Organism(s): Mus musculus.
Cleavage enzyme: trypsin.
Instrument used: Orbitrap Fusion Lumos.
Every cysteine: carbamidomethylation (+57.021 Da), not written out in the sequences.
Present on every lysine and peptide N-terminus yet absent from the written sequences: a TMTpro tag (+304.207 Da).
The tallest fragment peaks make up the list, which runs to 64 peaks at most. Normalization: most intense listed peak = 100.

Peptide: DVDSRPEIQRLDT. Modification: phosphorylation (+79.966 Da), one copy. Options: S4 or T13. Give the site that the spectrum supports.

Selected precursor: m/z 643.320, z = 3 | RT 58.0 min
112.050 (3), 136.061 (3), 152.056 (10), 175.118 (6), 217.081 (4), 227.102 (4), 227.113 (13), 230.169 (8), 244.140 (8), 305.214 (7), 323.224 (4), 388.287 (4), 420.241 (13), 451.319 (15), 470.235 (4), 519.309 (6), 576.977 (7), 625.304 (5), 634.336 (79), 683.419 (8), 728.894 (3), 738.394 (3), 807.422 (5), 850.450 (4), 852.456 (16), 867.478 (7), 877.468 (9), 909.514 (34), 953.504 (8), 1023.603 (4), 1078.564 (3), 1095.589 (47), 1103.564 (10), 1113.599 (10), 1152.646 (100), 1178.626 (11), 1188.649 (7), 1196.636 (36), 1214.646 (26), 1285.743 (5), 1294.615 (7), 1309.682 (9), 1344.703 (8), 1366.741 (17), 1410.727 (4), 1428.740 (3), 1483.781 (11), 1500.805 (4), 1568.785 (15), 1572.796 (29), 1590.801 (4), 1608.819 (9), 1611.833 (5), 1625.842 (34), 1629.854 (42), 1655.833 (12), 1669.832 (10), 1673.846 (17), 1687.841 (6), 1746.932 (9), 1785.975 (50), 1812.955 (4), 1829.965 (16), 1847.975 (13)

T13 fits b_5+ at 877.468, b_7+ at 1103.564 and b_9+ at 1344.703; the alternative, S4, fails to. The peptide is DVDSRPEIQRLDT[Phospho]; the site is T13.

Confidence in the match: high, 99%
Ion assignments:
- 217.081: y_2-H3PO4+
- 305.214: cleaved tag
- 420.241: b_1+
- 470.235: internal SRPE
- 519.309: b_2+
- 634.336: b_3+
- 877.468: b_5+
- 953.504: y_8-H3PO4+
- 1103.564: b_7+
- 1196.636: y_10-H3PO4+
- 1294.615: y_10+
- 1344.703: b_9+
- 1410.727: y_12-H3PO4+
- 1483.781: b_10-NH3+
- 1500.805: b_10+